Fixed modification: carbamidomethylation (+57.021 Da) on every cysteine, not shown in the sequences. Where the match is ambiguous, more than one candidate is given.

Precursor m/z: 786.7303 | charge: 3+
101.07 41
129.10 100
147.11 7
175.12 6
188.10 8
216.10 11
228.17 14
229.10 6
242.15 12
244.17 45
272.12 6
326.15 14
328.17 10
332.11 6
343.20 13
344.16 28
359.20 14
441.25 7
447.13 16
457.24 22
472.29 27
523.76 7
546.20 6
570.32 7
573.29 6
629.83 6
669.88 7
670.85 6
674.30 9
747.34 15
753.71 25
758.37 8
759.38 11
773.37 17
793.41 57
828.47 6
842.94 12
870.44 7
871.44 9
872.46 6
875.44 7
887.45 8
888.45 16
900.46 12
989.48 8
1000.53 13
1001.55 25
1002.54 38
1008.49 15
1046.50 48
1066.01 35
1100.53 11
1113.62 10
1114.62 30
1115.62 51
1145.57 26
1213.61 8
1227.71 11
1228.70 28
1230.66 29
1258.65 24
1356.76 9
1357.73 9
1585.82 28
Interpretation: VKDSEDVPMVLVGNKCDLPSR
Reliability: very high
Alternative assignments: n/a
PTMs: only the fixed ones
Chemical formula: C99H168N28O34S2
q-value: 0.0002
Protein match: GTPase KRas (KRAS, P01116)
Organism: Homo sapiens
Stretches of unproven order: S4-E5, P8-M9, C16-D17, P19-S20
Explained peaks:
101.07 41 unassigned
129.10 100 unassigned
147.11 7 unassigned
175.12 6 y1
188.10 8 unassigned
216.10 11 unassigned
228.17 14 b2
229.10 6 unassigned
242.15 12 unassigned
244.17 45 unassigned
272.12 6 unassigned
326.15 14 unassigned
328.17 10 int(VPM)
332.11 6 int(DSE)
343.20 13 b3
344.16 28 unassigned
359.20 14 y3
441.25 7 int(PMVL)
447.13 16 int(DSED)
457.24 22 unassigned
472.29 27 y4
523.76 7 y9++
546.20 6 unassigned
570.32 7 unassigned
573.29 6 y10++
629.83 6 y11++
669.88 7 unassigned
670.85 6 y12-NH3++
674.30 9 b6
747.34 15 y6
753.71 25 y20+++
758.37 8 unassigned
759.38 11 unassigned
773.37 17 b7
793.41 57 y14++
828.47 6 unassigned
842.94 12 y15++
870.44 7 unassigned
871.44 9 unassigned
872.46 6 unassigned
875.44 7 y7
887.45 8 unassigned
888.45 16 unassigned
900.46 12 y16++
989.48 8 y8
1000.53 13 unassigned
1001.55 25 unassigned
1002.54 38 unassigned
1008.49 15 y18++
1046.50 48 y9
1066.01 35 y19++
1100.53 11 b10
1113.62 10 unassigned
1114.62 30 unassigned
1115.62 51 unassigned
1145.57 26 y10
1213.61 8 b11
1227.71 11 unassigned
1228.70 28 unassigned
1230.66 29 unassigned
1258.65 24 y11
1356.76 9 unassigned
1357.73 9 y12
1585.82 28 y14
Likely co-fragmented peptide: NTQIIIQEESGIPK/2 at m/z 785.43, with y1 147.11, b2 216.10, y2 244.17, b3 344.16, b4 457.24, b5 570.32, y7 759.38, y8 887.45, y9 1000.53, y10 1113.62

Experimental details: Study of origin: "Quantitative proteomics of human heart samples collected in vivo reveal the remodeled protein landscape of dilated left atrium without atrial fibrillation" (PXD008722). The sample comes from Homo sapiens. Conditions of this sample: material: right atrium biopsy; clinical group: mitral valve regurgitation; fraction: 11. Digestion was done with trypsin. Spectra from Q Exactive, fragmentation method HCD.